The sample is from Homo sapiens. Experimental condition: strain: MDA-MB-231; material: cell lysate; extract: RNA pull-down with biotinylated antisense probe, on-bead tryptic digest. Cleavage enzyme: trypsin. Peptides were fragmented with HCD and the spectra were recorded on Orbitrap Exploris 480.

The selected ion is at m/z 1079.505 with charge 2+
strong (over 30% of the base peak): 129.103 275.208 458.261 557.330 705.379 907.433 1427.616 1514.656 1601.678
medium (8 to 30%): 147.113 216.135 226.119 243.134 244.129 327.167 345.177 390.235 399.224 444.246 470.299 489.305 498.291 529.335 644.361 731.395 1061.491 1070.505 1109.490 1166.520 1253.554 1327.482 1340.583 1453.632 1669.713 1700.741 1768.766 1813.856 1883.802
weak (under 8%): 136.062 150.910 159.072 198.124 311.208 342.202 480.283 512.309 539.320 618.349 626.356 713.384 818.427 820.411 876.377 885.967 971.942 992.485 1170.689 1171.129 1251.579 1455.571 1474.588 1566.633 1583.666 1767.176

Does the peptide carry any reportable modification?
No modifications to list.

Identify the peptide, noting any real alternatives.
#1 SKELVSSSSSGSDSDSEVDKK (0.99)

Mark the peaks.
m/z 129.103: y1-H2O
m/z 147.113: y1
m/z 198.124: b2-H2O
m/z 216.135: b2
m/z 243.134: int. EL
m/z 244.129: int. DK
m/z 275.208: y2
m/z 327.167: b3-H2O
m/z 342.202: int. ELV
m/z 345.177: b3
m/z 390.235: y3
m/z 458.261: b4
m/z 470.299: int. KELV
m/z 489.305: y4
m/z 529.335: a5
m/z 539.320: b5-H2O
m/z 557.330: b5
m/z 618.349: y5
m/z 626.356: b6-H2O
m/z 644.361: b6
m/z 705.379: y6
m/z 713.384: b7-H2O
m/z 731.395: b7
m/z 818.427: b8
m/z 820.411: y7
m/z 876.377: b18-NH3++
m/z 907.433: y8
m/z 971.942: y19++
m/z 992.485: b10
m/z 1070.505: prec-H2O++
m/z 1109.490: y10
m/z 1166.520: y11
m/z 1251.579: b13
m/z 1253.554: y12
m/z 1340.583: y13
m/z 1427.616: y14
m/z 1453.632: b15
m/z 1514.656: y15
m/z 1583.666: y16-H2O
m/z 1601.678: y16
m/z 1669.713: b17
m/z 1700.741: y17
m/z 1768.766: b18
m/z 1883.802: b19

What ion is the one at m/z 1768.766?
That's b18 at m/z 1768.766, in other words the first 18 residues (SKELVSSSSSGSDSDSEV), charge 1+.

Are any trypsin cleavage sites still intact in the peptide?
2 (after K2 and K20).

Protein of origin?
Activated RNA polymerase II transcriptional coactivator p15 (SUB1, P53999), residues 4 to 24.